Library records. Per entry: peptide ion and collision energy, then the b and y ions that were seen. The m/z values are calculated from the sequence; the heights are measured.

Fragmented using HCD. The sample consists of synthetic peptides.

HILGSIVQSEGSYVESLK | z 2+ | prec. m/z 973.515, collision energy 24
1) (251.150;100) "b2"
2) (347.229;18) "y3"
3) (364.234;27) "b3"
4) (476.271;18) "y4"
5) (508.288;9) "b5"
6) (621.372;18) "b6"
7) (720.440;27) "b7"
8) (848.499;9) "b8"
9) (882.457;18) "y8"
10) (1064.573;9) "b10"
11) (1098.531;27) "y10"
12) (1226.590;27) "y11"
13) (1325.658;36) "y12"
14) (1525.774;9) "y14"
15) (1582.796;27) "y15"
16) (1695.880;91) "y16"

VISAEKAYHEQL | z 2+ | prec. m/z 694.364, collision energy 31
1) (213.160;78) "b2"
2) (260.160;24) "y2"
3) (300.192;23) "b3"
4) (500.271;22) "b5"
5) (526.262;39) "y4"
6) (564.788;28) "b10++"
7) (588.288;77) "y10++"
8) (628.817;47) "b11++"
9) (644.830;23) "y11++"
10) (689.325;20) "y5"
11) (699.404;12) "b7"
12) (760.362;31) "y6"
13) (862.467;14) "b8"
14) (888.457;21) "y7"
15) (999.526;24) "b9"
16) (1017.500;30) "y8"
17) (1088.537;21) "y9"
18) (1128.568;29) "b10"
19) (1175.569;100) "y10"

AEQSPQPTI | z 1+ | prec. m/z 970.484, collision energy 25
1) (329.146;6) "b3"
2) (330.202;45) "y3"
3) (416.178;30) "b4"
4) (458.261;3) "y4"
5) (513.230;6) "b5"
6) (555.314;100) "y5"
7) (641.289;63) "b6"
8) (642.346;21) "y6"
9) (738.342;3) "b7"
10) (770.404;7) "y7"
11) (839.389;11) "b8"

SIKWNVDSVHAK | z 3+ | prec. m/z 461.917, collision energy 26
1) (147.113;4) "y1"
2) (201.123;16) "b2"
3) (218.150;8) "y2"
4) (271.158;9) "y5++"
5) (315.174;7) "b5++"
6) (328.672;9) "y6++"
7) (329.218;2) "b3"
8) (355.209;19) "y3"
9) (364.708;3) "b6++"
10) (378.206;5) "y7++"
11) (422.222;4) "b7++"
12) (454.277;9) "y4"
13) (515.298;4) "b4"
14) (541.309;52) "y5"
15) (583.801;22) "b10++"
16) (592.315;77) "y10++"
17) (619.320;2) "b11++"
18) (629.341;58) "b5"
19) (648.857;5) "y11++"
20) (656.336;100) "y6"
21) (728.409;4) "b6"
22) (755.405;10) "y7"
23) (843.436;2) "b7"
24) (869.448;8) "y8"
25) (1055.527;6) "y9"

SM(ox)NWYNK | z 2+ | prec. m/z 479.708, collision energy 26
1) (147.113;19) "y1"
2) (235.075;49) "b2"
3) (261.156;35) "y2"
4) (349.118;16) "b3"
5) (424.219;33) "y3"
6) (436.192;14) "y6++"
7) (535.197;14) "b4"
8) (610.298;25) "y4"
9) (698.260;5) "b5"
10) (724.341;100) "y5"
11) (812.303;1) "b6"
12) (871.377;5) "y6"

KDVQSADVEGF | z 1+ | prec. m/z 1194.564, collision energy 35
1) (166.086;3) "y1"
2) (223.108;2) "y2"
3) (244.129;27) "b2"
4) (343.198;24) "b3"
5) (352.150;4) "y3"
6) (451.219;1) "y4"
7) (471.256;25) "b4"
8) (558.288;18) "b5"
9) (629.325;31) "b6"
10) (637.283;2) "y6"
11) (744.352;100) "b7"
12) (843.421;37) "b8"
13) (852.373;3) "y8"
14) (951.442;1) "y9"
15) (972.463;23) "b9"
16) (1029.485;7) "b10"

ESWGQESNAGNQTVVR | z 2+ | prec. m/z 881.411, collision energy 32
1) (175.119;38) "y1"
2) (217.082;4) "b2"
3) (274.187;33) "y2"
4) (373.256;17) "y3"
5) (403.161;4) "b3"
6) (460.183;6) "b4"
7) (474.303;20) "y4"
8) (588.241;8) "b5"
9) (602.362;14) "y5"
10) (716.405;13) "y6"
11) (717.284;9) "b6"
12) (773.426;75) "y7"
13) (844.464;50) "y8"
14) (958.506;45) "y9"
15) (1045.538;100) "y10"
16) (1174.581;67) "y11"
17) (1302.640;26) "y12"
18) (1359.661;55) "y13"

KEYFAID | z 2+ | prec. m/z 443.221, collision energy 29
1) (134.045;49) "y1"
2) (247.129;15) "y2"
3) (258.145;6) "b2"
4) (320.160;1) "b5++"
5) (421.208;6) "b3"
6) (568.277;16) "b4"
7) (639.314;100) "b5"
8) (752.398;20) "b6"

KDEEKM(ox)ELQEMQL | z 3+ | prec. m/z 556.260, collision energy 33
1) (132.102;100) "y1"
2) (244.129;19) "b2"
3) (260.160;12) "y2"
4) (373.172;11) "b3"
5) (453.697;9) "b7++"
6) (502.214;16) "b4"
7) (510.239;18) "b8++"
8) (574.269;26) "b9++"
9) (638.790;54) "b10++"
10) (648.302;1) "y5"
11) (704.310;19) "b11++"
12) (768.339;4) "b12++"
13) (906.387;8) "b7"
14) (1019.471;7) "b8"
15) (1147.530;3) "b9"

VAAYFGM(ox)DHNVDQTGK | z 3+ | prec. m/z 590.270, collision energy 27
1) (147.113;1) "y1"
2) (171.113;36) "b2"
3) (204.134;3) "y2"
4) (242.150;13) "b3"
5) (305.182;4) "y3"
6) (405.213;1) "b4"
7) (433.241;5) "y4"
8) (548.267;4) "y5"
9) (580.754;1) "y10++"
10) (609.264;22) "y11++"
11) (647.336;1) "y6"
12) (682.799;53) "y12++"
13) (761.379;3) "y7"
14) (764.330;40) "y13++"
15) (799.849;100) "y14++"
16) (835.367;44) "y15++"
17) (898.438;3) "y8"
18) (1013.465;1) "y9"
19) (1217.521;2) "y11"

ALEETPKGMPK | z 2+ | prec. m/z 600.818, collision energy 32
1) (147.113;13) "y1"
2) (185.128;97) "b2"
3) (244.166;78) "y2"
4) (314.171;26) "b3"
5) (329.191;8) "y6++"
6) (375.206;4) "y3"
7) (379.715;9) "y7++"
8) (432.228;23) "y4"
9) (443.214;11) "b4"
10) (444.236;8) "y8++"
11) (508.758;59) "y9++"
12) (544.261;7) "b5"
13) (560.323;7) "y5"
14) (565.300;44) "y10++"
15) (657.375;100) "y6"
16) (758.423;50) "y7"
17) (826.430;8) "b8"
18) (887.466;59) "y8"
19) (957.471;29) "b9"
20) (1016.508;98) "y9"
21) (1129.592;3) "y10"